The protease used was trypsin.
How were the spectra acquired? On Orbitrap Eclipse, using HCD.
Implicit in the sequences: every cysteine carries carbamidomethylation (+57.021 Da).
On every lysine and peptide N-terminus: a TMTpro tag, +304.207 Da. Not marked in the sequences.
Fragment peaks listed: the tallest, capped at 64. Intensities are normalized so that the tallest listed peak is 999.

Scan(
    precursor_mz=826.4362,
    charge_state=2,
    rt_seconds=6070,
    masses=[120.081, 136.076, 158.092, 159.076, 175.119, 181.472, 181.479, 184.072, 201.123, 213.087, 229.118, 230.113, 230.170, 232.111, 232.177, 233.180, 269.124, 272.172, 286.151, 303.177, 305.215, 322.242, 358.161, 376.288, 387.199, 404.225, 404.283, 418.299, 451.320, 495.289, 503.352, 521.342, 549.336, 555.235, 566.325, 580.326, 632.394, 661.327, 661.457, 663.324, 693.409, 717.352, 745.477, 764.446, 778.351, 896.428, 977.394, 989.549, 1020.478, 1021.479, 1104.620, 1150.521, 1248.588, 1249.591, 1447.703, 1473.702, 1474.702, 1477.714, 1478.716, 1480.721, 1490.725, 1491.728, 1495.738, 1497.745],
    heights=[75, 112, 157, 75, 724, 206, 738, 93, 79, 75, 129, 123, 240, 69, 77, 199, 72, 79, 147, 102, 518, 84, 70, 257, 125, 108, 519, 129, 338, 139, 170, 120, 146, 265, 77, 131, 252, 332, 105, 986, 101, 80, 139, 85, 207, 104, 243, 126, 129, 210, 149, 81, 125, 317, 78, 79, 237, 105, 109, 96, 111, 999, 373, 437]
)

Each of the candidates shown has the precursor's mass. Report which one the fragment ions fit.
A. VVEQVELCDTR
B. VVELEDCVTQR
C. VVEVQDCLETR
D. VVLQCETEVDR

Select B (VVELEDCVTQR). b and y ions with a match: 6 for A, 12 for B, 6 for C and 4 for D.

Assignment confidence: high
Explained peaks:
y5: 663.324
y1: 175.119
b1: 404.283
whole tag: 305.215
a1: 376.288
b3: 632.394
y6: 778.351
b2: 503.352
y1-NH3: 158.092
y2-NH3: 286.151
b4: 745.477
y8: 1020.478
b6: 989.549
y3-NH3: 387.199
y10: 1248.588
y3: 404.225
y2: 303.177
int(LED): 358.161